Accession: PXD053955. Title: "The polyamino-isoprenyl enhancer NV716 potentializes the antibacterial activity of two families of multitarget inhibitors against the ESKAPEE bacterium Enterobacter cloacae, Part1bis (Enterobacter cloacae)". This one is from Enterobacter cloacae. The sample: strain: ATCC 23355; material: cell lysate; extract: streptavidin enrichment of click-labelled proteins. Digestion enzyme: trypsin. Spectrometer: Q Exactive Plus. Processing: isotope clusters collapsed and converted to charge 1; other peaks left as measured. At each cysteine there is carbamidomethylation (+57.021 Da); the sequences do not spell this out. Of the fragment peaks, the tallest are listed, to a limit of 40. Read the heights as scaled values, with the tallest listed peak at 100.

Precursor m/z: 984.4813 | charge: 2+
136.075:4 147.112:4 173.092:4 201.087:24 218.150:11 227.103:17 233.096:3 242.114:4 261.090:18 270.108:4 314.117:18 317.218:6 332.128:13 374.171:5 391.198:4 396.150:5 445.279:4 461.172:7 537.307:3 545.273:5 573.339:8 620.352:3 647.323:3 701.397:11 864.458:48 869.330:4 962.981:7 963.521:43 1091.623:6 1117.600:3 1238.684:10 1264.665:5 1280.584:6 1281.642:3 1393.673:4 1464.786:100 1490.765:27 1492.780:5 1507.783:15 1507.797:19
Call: no reliable match